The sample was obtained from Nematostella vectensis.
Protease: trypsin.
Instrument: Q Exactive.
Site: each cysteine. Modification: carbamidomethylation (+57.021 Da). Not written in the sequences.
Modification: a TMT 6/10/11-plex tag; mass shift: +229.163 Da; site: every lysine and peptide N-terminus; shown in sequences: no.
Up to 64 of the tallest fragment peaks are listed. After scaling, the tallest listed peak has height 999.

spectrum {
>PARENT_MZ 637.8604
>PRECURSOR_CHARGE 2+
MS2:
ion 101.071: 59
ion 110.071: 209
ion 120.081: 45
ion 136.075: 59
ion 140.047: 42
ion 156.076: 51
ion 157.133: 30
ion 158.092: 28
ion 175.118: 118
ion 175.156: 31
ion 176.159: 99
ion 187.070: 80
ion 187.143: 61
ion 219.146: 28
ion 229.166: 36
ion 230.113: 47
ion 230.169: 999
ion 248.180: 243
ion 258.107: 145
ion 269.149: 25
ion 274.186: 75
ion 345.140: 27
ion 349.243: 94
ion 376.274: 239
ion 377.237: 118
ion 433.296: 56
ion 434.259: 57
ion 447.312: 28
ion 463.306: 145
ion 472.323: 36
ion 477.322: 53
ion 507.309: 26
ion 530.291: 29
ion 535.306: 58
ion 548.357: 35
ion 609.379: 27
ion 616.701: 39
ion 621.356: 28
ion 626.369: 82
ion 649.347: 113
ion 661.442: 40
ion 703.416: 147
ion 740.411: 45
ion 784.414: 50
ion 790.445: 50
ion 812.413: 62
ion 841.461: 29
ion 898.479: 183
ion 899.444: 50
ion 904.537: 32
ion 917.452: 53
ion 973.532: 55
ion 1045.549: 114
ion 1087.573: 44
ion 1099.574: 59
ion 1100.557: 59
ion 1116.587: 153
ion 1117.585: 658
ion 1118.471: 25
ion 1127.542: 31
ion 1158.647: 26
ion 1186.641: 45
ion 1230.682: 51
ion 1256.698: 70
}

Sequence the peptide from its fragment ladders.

The neutral mass is 1273.706 Da for the 2+ precursor at m/z 637.8604.

y ladder (C-terminus first), start = water + proton (19.018):
y1 376.274: +357.256 = K(+229.16)
y2 463.306: +87.032 = S
y3 626.369: +163.063 = Y
y4 740.411: +114.042 = N
y5 841.461: +101.050 = T
y6 898.479: +57.018 = G
Subtracting the last y ion from MH+: 376.23 = F with the terminal +229.16

The b ions, taken from the N-terminus, build up from a proton (1.007):
b1 377.237: +376.230 = F with the terminal +229.16
b2 434.259: +57.022 = G
b3 535.306: +101.047 = T
b4 649.347: +114.041 = N
b5 812.413: +163.066 = Y
b6 899.444: +87.031 = S
From the final b ion to the full peptide (MH+, water subtracted): 357.26 = K(+229.16)

Assigned peptide FGTNYSK, theoretical mass 1273.707 Da.

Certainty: 99%
Interpreted peaks:
- 120.08: immonium F
- 136.08: immonium Y
- 230.17: tag ion
- 349.24: a1
- 376.27: y1
- 377.24: b1
- 434.26: b2
- 463.31: y2
- 507.31: a3
- 535.31: b3
- 621.36: a4
- 626.37: y3
- 649.35: b4
- 740.41: y4
- 784.41: a5
- 812.41: b5
- 841.46: y5
- 898.48: y6
- 899.44: b6